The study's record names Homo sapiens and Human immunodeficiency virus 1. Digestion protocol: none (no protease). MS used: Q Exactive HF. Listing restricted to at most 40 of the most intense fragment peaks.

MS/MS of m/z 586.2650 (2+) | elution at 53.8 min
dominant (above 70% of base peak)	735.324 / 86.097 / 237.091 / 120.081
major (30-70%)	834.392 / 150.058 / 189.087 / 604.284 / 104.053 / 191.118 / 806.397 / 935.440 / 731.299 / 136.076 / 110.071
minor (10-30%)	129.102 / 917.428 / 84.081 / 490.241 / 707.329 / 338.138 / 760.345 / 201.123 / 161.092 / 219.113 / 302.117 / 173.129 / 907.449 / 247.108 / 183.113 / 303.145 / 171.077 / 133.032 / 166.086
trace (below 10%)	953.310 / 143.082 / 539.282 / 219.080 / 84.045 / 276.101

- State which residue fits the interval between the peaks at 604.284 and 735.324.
  Difference 131.040, in line with methionine (M) (residue mass 131.040).

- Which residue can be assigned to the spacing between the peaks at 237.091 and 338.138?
  The two peaks differ by 101.047; this matches threonine (T), residue mass 101.048.

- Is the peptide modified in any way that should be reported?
  No modification to report.

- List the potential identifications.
    RAFDNMVTSM (confidence 99%)

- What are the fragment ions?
  b6: 735.324
y2: 237.091
imm. F: 120.081
b7: 834.392
y1: 150.058
TS internal: 189.087
b5: 604.284
imm. M: 104.053
AF-CO internal: 191.118
a7: 806.397
b8: 935.440
b8-H2O: 917.428
b4: 490.241
a6: 707.329
y3: 338.138
VT internal: 201.123
TS-CO internal: 161.092
AF internal: 219.113
VT-CO internal: 173.129
a8: 907.449
VT-H2O internal: 183.113
TS-H2O internal: 171.077
y2-H2O: 219.080

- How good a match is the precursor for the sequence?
  The deviation from the calculated m/z of 586.2654 is -0.6 ppm.